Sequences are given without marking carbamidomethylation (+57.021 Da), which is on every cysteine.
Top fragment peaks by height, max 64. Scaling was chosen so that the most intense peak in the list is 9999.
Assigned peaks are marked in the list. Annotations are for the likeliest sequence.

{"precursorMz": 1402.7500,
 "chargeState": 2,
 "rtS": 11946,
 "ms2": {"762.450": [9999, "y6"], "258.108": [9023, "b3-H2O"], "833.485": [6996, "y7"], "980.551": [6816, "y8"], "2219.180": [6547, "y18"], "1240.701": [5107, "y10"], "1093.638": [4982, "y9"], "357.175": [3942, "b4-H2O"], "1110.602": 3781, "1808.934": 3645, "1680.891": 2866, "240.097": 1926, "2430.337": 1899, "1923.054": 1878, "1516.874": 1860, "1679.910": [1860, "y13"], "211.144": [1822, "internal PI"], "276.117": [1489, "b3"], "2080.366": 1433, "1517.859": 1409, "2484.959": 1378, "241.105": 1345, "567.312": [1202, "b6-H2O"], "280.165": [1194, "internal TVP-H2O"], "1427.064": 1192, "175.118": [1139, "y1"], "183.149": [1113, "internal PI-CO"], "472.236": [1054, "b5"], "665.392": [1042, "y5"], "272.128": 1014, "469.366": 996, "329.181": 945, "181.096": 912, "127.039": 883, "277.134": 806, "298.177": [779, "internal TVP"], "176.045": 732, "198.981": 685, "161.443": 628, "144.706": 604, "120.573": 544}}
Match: SSTVPIPTVNQYLYFLFAPTLIYR picked at isotope +1
Probability correct: 0.80
Not ruled out: SSTVPIPTVNQ(deam)YLYFLFAPTLIYR (prob. 0.05)
Protein: Sterol O-acyltransferase 1 (SOAT1, P35610)
Position in protein: 286-309
Species: Homo sapiens

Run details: Source species: Homo sapiens. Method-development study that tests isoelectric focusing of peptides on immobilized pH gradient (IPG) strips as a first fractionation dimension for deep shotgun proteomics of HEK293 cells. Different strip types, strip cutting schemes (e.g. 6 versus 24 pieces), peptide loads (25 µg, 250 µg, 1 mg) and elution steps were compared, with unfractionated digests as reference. Sample details: run type: fraction series; strain: HEK293; material: cells; dose: 1 mg peptide; fraction: 06. The protease used was trypsin. The method of fragmentation was HCD.